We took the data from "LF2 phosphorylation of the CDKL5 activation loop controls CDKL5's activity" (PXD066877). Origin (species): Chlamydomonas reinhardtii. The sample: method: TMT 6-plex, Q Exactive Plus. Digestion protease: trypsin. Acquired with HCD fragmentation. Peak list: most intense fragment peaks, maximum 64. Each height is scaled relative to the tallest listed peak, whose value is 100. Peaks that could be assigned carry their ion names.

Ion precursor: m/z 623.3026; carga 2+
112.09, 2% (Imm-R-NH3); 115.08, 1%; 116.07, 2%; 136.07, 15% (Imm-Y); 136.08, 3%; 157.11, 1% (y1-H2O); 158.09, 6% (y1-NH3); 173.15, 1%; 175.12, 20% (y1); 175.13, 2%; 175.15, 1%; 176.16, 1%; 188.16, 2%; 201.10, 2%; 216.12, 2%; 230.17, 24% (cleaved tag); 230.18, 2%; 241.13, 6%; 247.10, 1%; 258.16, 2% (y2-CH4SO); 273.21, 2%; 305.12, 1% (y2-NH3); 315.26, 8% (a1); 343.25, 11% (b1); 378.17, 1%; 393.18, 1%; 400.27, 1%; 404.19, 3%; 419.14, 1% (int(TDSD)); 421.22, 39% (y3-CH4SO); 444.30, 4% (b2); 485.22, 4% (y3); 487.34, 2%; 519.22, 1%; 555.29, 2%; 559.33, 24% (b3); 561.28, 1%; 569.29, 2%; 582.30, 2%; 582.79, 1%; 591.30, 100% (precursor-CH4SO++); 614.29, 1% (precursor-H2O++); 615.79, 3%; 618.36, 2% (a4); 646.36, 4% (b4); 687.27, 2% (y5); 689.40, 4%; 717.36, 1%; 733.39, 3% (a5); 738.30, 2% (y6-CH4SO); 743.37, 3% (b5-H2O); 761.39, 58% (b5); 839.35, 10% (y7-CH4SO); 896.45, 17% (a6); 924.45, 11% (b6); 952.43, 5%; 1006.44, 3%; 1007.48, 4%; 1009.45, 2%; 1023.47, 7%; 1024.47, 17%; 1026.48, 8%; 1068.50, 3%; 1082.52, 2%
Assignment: [TMT6plex]-LTDSDYM[Oxidation]R (high, 99%)
Cleavages seen: 7 of 7 | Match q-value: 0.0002 | Protein match: AAA+ ATPase domain-containing protein (CHLRE_02g107050v5, A0A2K3E2P7) | Taxon: Chlamydomonas reinhardtii | Residues the ladder does not order: none